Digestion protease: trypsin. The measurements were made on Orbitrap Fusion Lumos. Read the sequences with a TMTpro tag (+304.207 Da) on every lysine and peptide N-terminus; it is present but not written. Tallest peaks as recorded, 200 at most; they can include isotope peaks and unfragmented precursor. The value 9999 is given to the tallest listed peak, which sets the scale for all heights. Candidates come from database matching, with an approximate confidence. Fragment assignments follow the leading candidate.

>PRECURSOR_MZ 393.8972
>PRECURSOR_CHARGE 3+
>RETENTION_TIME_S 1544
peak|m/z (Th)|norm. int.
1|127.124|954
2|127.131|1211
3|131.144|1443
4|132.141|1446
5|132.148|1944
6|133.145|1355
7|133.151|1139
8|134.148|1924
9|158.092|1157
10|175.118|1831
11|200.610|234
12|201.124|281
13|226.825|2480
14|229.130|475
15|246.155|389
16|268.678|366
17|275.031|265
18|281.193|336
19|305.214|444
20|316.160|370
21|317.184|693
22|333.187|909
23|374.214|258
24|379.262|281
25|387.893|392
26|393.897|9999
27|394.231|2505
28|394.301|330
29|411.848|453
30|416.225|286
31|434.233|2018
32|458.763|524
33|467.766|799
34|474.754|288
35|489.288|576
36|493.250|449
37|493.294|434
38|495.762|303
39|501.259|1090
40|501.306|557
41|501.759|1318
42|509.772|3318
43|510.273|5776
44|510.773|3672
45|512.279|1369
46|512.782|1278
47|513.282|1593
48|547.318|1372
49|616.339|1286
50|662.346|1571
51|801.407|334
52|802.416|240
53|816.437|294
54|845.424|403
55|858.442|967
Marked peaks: 175.118 -> y1; 246.155 -> y2; 333.187 -> y3; 434.233 -> y4; 547.318 -> y5; 662.346 -> y6; 317.184 -> b3^2; 467.766 -> b6^2; 158.092 -> y1-NH3; 229.130 -> y2-NH3; 316.160 -> y3-NH3; 416.225 -> y4-H2O; 501.306 -> b2-NH3; 616.339 -> b3-NH3; 458.763 -> b6-H2O^2; 387.893 -> precursor-H2O^3; 393.897 -> precursor^3; 305.214 -> whole tag; 127.124 -> reporter; 127.131 -> reporter; 131.144 -> reporter; 132.141 -> reporter; 132.148 -> reporter; 133.145 -> reporter; 133.151 -> reporter; 134.148 -> reporter; 394.231 -> precursor^3+i
Proposed peptides:
1) GRDITSAR (confidence 0.99)
PTMs: only the fixed ones; Elemental formula: C42[13C]7H87N15[15N]2O16; Calculated mass: 1178.6692 Da; Precursor error: +0.5 ppm; Share of listed intensity explained: 57%; Cleavages seen: 6 of 7; Precursor neutral mass: 1178.670 Da